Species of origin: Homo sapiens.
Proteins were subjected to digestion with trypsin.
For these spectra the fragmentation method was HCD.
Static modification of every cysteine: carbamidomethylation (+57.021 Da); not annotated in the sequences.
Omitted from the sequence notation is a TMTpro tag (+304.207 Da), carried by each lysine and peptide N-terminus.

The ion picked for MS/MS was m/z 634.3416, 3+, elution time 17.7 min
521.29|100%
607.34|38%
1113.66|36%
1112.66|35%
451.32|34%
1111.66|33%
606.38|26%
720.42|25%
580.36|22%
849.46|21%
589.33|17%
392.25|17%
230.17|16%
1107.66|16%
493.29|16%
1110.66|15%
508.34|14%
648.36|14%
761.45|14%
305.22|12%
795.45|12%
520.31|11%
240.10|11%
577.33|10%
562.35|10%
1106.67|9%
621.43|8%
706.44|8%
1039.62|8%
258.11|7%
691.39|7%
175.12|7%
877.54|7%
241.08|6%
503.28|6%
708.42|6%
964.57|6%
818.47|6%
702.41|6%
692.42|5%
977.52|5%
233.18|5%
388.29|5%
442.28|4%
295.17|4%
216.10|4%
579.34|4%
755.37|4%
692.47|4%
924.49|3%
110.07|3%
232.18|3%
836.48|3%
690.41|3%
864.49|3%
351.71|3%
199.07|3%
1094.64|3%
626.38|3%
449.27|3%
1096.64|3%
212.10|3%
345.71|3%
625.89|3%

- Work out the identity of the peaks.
  y1 +K 451.32
y2 +E 580.36
y3 +Q 708.42
y4 +S 795.45
y5 +E 924.49
b1 +S 392.25
b2 +Q 520.31
b3 +S 607.34
b4 +I 720.42
b5 +E 849.46
b6 +Q 977.52
y2-H2O 562.35
y3-H2O 690.41
y3-NH3 691.39
y3-H2O++ 345.71
b2-NH3 503.28
b3-H2O 589.33
b4-H2O 702.41
a3 579.34
a4 692.42
whole tag 305.22

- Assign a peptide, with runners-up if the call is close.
  SQSIEQESQEK
Reliability: confident, 99%

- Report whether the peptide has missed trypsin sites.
  None present.

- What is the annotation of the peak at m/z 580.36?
  The peak at m/z 580.36 is assigned to y2, which represents the last 2 residues (EK), charge 1+.

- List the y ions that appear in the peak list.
  y1, y2, y3, y4 and y5.

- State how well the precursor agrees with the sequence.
  -0.3 ppm, based on a calculated m/z of 634.3418.